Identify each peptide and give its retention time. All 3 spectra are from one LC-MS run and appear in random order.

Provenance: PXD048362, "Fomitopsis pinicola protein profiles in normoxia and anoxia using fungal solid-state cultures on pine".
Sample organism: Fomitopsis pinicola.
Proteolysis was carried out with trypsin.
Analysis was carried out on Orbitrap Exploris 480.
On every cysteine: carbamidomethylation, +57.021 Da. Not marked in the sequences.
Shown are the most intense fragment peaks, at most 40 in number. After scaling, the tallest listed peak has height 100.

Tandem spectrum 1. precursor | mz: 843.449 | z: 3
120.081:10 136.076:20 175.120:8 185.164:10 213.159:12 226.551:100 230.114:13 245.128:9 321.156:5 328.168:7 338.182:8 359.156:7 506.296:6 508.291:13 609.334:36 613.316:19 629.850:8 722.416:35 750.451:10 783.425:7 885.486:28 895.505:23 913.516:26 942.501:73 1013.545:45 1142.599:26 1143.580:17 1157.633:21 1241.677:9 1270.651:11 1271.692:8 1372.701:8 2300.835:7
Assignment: IVLLHSSYPFTQEAGYLTAVYR
Posterior probability: 0.90
What each peak is: y1 (175.120) | y2 (338.182) | y4 (508.291) | y5 (609.334) | y6 (722.416) | y7 (885.486) | y8 (942.501) | y9 (1013.545) | y10 (1142.599) | y11 (1270.651) | b2 (213.159) | b7 (750.451) | b8 (913.516) | b10 (1157.633) | b11(2+) (629.850) | y2-NH3 (321.156) | b8-H2O (895.505) | a2 (185.164) | internal-TQ (230.114) | internal-PF (245.128) | internal-TQE (359.156) | immonium F (120.081) | immonium Y (136.076)
RT: 85.1 min

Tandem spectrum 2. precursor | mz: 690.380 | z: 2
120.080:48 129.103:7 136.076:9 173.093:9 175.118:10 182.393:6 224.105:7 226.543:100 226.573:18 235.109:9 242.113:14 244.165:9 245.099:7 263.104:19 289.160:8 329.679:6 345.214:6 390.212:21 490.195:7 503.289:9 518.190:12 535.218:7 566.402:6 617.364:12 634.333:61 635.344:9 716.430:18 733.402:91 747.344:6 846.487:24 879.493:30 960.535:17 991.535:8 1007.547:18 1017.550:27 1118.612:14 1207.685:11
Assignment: ATSLQYVVTELR
Posterior probability: 0.99
What each peak is: y1 (175.118) | y5 (617.364) | y6 (716.430) | y7 (879.493) | y8 (1007.547) | y10 (1207.685) | b2 (173.093) | b3-H2O (242.113) | immonium Y (136.076)
RT: 69.7 min

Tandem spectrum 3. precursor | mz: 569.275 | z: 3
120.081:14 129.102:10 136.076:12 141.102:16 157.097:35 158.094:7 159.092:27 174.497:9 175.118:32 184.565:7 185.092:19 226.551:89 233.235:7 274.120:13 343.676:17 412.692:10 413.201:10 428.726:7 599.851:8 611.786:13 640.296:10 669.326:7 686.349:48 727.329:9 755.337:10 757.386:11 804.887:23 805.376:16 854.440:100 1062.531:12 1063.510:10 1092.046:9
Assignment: PSWLCAHPAPGLEDR
Posterior probability: 0.99
What each peak is: y1 (175.118) | y6 (686.349) | y6(2+) (343.676) | y7 (757.386) | y8 (854.440) | y10 (1062.531) | y11(2+) (611.786) | y14(2+) (804.887) | b2 (185.092) | y1-NH3 (158.094) | y6-NH3 (669.326) | a2 (157.097) | internal-SW (274.120) | immonium W (159.092)
RT: 55.7 min